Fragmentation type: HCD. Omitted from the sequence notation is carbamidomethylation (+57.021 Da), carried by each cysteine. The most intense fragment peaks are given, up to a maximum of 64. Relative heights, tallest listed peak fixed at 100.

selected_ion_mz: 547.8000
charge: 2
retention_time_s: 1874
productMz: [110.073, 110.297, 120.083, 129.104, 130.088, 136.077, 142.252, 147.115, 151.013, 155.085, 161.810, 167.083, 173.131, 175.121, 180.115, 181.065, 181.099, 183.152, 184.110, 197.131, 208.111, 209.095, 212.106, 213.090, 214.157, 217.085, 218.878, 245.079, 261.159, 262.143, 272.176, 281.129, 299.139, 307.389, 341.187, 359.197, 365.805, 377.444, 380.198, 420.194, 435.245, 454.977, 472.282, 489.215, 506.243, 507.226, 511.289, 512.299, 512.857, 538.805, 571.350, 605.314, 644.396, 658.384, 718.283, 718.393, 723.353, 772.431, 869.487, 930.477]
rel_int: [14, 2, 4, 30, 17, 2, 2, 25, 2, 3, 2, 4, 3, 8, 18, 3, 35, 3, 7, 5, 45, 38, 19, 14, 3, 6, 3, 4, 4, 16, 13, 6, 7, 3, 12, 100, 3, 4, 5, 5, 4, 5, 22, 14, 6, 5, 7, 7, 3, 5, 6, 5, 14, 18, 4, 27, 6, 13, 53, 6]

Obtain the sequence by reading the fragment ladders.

The precursor's neutral mass is 1093.585 Da, given m/z 547.8000 and charge 2+.

y series | from C-terminus | start H2O + H+ (19.018):
y1 147.115: +128.097 = K
y2 262.143: +115.028 = D
y3 359.197: +97.054 = P
y4 472.282: +113.085 = L/I
y5 571.350: +99.068 = V
y6 658.384: +87.034 = S
y7 772.431: +114.047 = N
y8 869.487: +97.056 = P
Delta (MH+ - last y): 225.11 = a mass that would fit P + Q

Putting the steps together: [gap 225.11]PNSVLPDK. This is not a full sequence. I and L are not distinguished.

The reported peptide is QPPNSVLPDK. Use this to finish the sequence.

QP weighs 225.111, for the gap of 225.11.
Peptide mass: 1093.577 Da (calculated).

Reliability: 99%
Fragment matches: {"147.115": "y(1)", "262.143": "y(2)", "359.197": "y(3)", "472.282": "y(4)", "571.350": "y(5)", "658.384": "y(6)", "772.431": "y(7)", "869.487": "y(8)", "435.245": "y(8)++", "129.104": "y(1)-H2O", "130.088": "y(1)-NH3", "341.187": "y(3)-H2O", "208.111": "b(2)-H2O", "209.095": "b(2)-NH3", "420.194": "b(4)-NH3", "506.243": "b(5)-H2O", "507.226": "b(5)-NH3", "605.314": "b(6)-H2O", "718.393": "b(7)-H2O", "930.477": "b(9)-H2O", "184.110": "internal PN-CO", "212.106": "internal PN", "213.090": "internal PD", "281.129": "internal PNS-H2O", "299.139": "internal PNS"}